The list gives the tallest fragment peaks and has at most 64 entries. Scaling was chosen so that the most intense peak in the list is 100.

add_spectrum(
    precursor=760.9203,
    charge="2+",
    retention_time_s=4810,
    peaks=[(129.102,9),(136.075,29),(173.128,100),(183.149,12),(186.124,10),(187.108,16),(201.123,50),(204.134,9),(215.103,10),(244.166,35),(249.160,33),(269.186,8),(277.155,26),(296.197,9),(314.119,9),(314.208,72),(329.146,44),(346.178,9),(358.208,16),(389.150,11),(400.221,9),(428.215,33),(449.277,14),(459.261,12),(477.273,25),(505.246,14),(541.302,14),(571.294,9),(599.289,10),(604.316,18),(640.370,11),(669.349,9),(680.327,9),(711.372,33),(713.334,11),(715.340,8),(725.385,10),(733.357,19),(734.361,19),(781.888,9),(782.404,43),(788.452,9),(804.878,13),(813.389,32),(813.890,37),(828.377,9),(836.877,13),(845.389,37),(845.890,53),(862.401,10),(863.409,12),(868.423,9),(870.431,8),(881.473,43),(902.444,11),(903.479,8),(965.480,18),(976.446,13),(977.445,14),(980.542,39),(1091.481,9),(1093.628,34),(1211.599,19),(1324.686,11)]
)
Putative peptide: DVNVLVVGSTGYIGK
Posterior probability: 99%
PTMs: none
Formula: C68H113N17O22
Calculated mass: 1519.8246 Da
Intensity explained: 28%
Organism: Pisum sativum
Precursor neutral mass: 1519.826 Da
Residues the ladder does not order: D1-V2, S9-I13, G14-K15
Explained peaks: {"b3": 329.146, "y8": 782.404, "y9": 881.473, "y10": 980.542, "y11": 1093.628, "b4": 428.215, "imm Y": 136.075, "a2": 187.108, "b5": 541.302, "b6": 640.370, "b2": 215.103, "y2-H2O": 186.124, "y7": 725.385, "y1-H2O": 129.102, "a4": 400.221, "y2": 204.134}
Apparently also in the isolation window: SILYIPSM(ox)GPLNNEEVM(ox)NPK (3+, m/z 760.04): b2 201.123, y2 244.166, b3 314.208, y3 358.208, b4 477.273, y4 505.246, y5 604.316, y6 733.357, y7 862.401, y8 976.446

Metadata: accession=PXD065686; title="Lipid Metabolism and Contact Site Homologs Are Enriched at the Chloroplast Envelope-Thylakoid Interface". Source organism: Lathyrus oleraceus. The sample: material: chloroplast membrane fraction; extract: sucrose gradient membrane fraction, in-gel tryptic digest. Protease for the digest: trypsin. The mass spectrometer used for acquisition was Orbitrap Eclipse.